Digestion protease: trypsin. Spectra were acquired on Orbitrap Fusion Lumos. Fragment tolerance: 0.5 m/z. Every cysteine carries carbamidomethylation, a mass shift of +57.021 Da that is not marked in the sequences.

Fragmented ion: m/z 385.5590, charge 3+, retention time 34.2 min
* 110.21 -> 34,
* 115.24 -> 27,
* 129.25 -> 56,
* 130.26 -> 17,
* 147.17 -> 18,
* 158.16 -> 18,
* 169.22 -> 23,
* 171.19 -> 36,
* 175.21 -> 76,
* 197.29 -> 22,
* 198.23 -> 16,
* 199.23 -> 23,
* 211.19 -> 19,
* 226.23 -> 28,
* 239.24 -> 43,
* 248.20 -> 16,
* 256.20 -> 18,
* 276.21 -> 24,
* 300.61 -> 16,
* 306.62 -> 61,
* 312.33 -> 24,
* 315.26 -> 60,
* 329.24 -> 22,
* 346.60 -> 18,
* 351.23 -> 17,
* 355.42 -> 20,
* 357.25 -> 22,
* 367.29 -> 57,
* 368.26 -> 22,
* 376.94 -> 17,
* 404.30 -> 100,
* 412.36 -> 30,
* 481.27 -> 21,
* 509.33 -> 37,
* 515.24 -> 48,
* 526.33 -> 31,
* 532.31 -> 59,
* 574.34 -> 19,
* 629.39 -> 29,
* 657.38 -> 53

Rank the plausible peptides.
KLGLNPQQTR (0.99)

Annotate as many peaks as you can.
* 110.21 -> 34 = none,
* 115.24 -> 27 = none,
* 129.25 -> 56 = none,
* 130.26 -> 17 = none,
* 147.17 -> 18 = none,
* 158.16 -> 18 = y1-NH3,
* 169.22 -> 23 = none,
* 171.19 -> 36 = none,
* 175.21 -> 76 = y1,
* 197.29 -> 22 = none,
* 198.23 -> 16 = none,
* 199.23 -> 23 = none,
* 211.19 -> 19 = none,
* 226.23 -> 28 = none,
* 239.24 -> 43 = none,
* 248.20 -> 16 = none,
* 256.20 -> 18 = none,
* 276.21 -> 24 = y2,
* 300.61 -> 16 = none,
* 306.62 -> 61 = none,
* 312.33 -> 24 = b6^2+,
* 315.26 -> 60 = y5^2+,
* 329.24 -> 22 = none,
* 346.60 -> 18 = none,
* 351.23 -> 17 = none,
* 355.42 -> 20 = none,
* 357.25 -> 22 = none,
* 367.29 -> 57 = b7-H2O^2+,
* 368.26 -> 22 = none,
* 376.94 -> 17 = none,
* 404.30 -> 100 = y3,
* 412.36 -> 30 = b4,
* 481.27 -> 21 = none,
* 509.33 -> 37 = none,
* 515.24 -> 48 = none,
* 526.33 -> 31 = b5,
* 532.31 -> 59 = y4,
* 574.34 -> 19 = none,
* 629.39 -> 29 = y5,
* 657.38 -> 53 = none

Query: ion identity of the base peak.
The peak at m/z 404.30 belongs to y3, i.e. the last 3 residues (QTR), charge 1+.